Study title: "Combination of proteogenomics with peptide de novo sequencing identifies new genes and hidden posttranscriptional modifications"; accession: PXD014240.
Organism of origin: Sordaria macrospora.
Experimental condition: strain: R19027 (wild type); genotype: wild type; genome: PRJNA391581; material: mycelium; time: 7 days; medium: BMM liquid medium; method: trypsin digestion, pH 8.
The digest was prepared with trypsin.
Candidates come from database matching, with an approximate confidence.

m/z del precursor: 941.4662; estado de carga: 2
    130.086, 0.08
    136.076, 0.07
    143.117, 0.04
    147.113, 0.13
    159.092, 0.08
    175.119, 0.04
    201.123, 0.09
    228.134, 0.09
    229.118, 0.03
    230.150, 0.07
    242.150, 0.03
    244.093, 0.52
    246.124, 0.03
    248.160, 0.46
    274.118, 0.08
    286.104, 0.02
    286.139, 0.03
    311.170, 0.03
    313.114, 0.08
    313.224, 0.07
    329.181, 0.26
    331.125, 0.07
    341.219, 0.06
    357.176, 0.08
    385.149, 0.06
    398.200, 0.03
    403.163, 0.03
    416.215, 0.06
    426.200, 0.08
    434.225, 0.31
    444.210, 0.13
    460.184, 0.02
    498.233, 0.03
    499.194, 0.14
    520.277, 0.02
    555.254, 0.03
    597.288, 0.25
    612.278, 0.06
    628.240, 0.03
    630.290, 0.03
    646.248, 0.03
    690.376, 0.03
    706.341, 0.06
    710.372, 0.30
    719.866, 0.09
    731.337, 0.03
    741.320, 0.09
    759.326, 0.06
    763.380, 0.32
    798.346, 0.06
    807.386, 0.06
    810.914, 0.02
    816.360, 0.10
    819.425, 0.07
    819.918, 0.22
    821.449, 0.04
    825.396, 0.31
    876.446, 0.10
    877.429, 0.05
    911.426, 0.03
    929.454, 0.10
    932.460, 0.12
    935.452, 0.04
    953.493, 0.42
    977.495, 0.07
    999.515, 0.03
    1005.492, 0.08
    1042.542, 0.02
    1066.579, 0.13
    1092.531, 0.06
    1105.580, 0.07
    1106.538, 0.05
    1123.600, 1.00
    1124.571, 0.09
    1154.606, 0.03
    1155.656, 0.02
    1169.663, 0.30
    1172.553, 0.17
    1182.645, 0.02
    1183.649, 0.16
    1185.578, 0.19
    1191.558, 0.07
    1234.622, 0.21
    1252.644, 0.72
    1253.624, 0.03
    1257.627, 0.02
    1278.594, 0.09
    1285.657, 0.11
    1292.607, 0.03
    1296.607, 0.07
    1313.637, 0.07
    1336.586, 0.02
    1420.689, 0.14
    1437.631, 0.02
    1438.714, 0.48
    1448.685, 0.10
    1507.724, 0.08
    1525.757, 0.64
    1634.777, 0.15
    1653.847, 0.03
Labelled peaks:
147.113	y1
248.160	y2
434.225	y4
597.288	y5
710.372	y6
825.396	y7
953.493	y8
1066.579	y9
1123.600	y10
1252.644	y11
1438.714	y12
719.866	y12 2+
1525.757	y13
763.380	y13 2+
819.918	y14 2+
877.429	y15 2+
244.093	b3
357.176	b4
444.210	b5
630.290	b6
759.326	b7
816.360	b8
1172.553	b11
1285.657	b12
1448.685	b13
1634.777	b15
130.086	y1-NH3
230.150	y2-H2O
416.215	y4-H2O
807.386	y7-H2O
1105.580	y10-H2O
1234.622	y11-H2O
1420.689	y12-H2O
1507.724	y13-H2O
810.914	y14-H2O 2+
426.200	b5-H2O
612.278	b6-H2O
741.320	b7-H2O
798.346	b8-H2O
911.426	b9-H2O
329.181	a4
731.337	a7
932.460	prec-H2O 2+
201.123	int. IS
229.118	int. DI
246.124	int. SW-CO
274.118	int. SW
286.139	int. GDI
385.149	int. SWE-H2O
403.163	int. SWE
460.184	int. SWEG
520.277	int. KDLY
136.076	imm. Y
159.092	imm. W
Match: AGDISWEGLKDLYGETK
ID confidence: confident
Mods: none
Intensity explained: 77%
Backbone bonds with an ion: 14 of 16
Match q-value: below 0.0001
Species: Sordaria macrospora
Measured neutral mass: 1880.918 Da
Stretches of unproven order: A1-G2, G14-E15